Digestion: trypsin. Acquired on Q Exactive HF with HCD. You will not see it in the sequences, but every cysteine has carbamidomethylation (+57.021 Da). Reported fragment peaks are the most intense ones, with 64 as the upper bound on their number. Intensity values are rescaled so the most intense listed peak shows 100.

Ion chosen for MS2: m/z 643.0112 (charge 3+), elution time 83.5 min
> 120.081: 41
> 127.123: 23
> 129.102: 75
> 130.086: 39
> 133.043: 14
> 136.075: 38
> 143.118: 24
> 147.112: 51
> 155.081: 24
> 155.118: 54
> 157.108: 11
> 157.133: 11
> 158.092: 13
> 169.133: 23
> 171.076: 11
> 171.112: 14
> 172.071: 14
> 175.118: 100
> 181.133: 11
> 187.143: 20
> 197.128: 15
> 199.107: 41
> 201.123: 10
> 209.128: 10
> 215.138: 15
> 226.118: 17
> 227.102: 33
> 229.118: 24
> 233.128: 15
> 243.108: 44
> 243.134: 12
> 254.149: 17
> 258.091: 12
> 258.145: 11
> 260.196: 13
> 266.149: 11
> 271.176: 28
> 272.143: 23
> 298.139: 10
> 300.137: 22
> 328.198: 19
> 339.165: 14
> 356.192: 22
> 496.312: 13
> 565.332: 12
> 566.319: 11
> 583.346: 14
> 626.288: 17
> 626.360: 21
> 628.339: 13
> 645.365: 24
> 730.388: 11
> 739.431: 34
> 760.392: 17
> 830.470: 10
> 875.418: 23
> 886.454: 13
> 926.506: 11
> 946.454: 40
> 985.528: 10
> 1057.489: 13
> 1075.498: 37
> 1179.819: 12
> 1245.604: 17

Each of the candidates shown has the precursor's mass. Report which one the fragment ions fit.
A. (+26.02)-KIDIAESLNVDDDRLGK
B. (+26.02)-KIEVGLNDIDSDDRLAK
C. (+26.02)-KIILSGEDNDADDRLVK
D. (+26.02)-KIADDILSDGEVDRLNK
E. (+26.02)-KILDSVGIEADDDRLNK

E

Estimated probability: 0.85
Assignments: 147.112 (y1+) | 645.365 (y5+) | 760.392 (y6+) | 875.418 (y7+) | 946.454 (y8+) | 1075.498 (y9+) | 1245.604 (y11+) | 155.118 (b1+) | 496.312 (b4+) | 583.346 (b5+) | 739.431 (b7+) | 129.102 (y1-H2O+) | 130.086 (y1-NH3+) | 628.339 (y5-NH3+) | 1057.489 (y9-H2O+) | 565.332 (b5-H2O+) | 566.319 (b5-NH3+) | 127.123 (a1+)